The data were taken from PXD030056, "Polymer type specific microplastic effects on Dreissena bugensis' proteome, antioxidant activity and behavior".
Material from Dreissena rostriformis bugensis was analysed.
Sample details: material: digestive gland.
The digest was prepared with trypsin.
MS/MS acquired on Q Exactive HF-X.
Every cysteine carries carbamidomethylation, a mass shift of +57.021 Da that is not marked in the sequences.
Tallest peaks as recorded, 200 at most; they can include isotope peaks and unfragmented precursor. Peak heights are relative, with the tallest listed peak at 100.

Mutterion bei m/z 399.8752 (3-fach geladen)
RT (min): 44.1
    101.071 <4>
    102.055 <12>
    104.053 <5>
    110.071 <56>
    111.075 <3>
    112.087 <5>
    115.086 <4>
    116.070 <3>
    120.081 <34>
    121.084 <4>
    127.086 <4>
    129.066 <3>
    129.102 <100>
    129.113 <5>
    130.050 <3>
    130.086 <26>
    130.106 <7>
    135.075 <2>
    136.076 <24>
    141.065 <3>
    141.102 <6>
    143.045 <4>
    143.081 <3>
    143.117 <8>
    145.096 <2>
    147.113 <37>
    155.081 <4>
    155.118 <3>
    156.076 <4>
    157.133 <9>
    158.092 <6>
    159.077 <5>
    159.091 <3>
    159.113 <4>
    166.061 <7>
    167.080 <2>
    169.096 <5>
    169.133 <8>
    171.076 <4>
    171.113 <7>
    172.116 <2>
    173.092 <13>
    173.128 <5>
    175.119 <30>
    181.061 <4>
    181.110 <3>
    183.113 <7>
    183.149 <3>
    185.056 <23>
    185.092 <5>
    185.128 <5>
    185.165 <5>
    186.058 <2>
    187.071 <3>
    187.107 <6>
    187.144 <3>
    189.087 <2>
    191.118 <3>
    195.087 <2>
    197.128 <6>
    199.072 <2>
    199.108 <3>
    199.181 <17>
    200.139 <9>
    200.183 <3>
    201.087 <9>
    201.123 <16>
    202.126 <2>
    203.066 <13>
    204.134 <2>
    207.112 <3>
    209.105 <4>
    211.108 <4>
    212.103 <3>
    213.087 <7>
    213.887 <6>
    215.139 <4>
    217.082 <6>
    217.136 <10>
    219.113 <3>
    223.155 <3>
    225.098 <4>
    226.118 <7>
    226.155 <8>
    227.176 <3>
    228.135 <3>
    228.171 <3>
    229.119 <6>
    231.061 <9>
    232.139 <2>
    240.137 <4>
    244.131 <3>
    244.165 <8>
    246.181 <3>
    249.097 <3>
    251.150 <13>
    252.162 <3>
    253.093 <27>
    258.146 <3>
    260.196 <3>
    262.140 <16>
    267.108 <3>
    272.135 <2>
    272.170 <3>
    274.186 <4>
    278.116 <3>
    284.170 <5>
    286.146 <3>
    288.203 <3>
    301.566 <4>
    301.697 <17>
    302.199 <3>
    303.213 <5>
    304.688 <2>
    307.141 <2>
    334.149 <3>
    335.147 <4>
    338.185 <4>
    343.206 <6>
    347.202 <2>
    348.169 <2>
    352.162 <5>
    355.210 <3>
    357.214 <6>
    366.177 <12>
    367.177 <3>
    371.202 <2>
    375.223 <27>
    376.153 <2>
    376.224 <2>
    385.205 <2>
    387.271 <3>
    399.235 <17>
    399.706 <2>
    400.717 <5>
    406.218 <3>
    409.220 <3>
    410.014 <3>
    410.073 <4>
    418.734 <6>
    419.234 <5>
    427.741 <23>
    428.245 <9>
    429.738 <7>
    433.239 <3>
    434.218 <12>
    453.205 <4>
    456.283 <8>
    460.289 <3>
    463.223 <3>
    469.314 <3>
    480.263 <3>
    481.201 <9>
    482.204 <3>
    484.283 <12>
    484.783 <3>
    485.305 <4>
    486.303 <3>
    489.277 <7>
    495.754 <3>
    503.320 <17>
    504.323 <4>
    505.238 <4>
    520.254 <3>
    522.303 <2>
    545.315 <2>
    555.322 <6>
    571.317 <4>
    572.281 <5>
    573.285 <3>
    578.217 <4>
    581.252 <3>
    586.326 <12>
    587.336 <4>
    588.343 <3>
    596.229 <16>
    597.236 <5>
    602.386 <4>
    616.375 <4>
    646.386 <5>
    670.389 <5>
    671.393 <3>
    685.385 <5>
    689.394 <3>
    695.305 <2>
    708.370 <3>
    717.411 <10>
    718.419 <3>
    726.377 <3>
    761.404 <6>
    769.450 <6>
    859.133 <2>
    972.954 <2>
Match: DDLHDVKLDK
Estimated confidence: 0.99
Alternatives: nothing close
Modified residues: none; Monoisotopic mass: 1196.6037 Da; Explained intensity: 37%; Bonds covered: 8 of 9; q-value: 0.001
Assignments: y1-H2O+ 129.10 | immonium H 110.07 | y1+ 147.11 | y3+ 375.22 | y1-NH3+ 130.09 | y7++ 427.74 | y4+ 503.32 | y5++ 301.70 | y2+ 262.14 | b5+ 596.23 | a2+ 203.07 | int(DLH) 366.18 | y8++ 484.28 | y6+ 717.41 | y7++ isotope 428.25 | b4+ 481.20 | b2+ 231.06 | int(DVKL) 456.28 | y3-H2O+ 357.21 | y7-H2O++ 418.73 | y7-H2O++ isotope 419.23 | b5+ isotope 597.24 | int(HDV) 352.16 | a4+ 453.21 | y4+ isotope 504.32 | y5+ 602.39 | b5-H2O+ 578.22 | y4-H2O+ 485.31 | y5++ isotope 302.20 | b4+ isotope 482.20 | y2-H2O+ 244.13 | y4++ 252.16 | int(DLH) isotope 367.18 | immonium H isotope 111.08 | y6+ isotope 718.42 | y8++ isotope 484.78 | b6+ 695.31 | y3+ isotope 376.22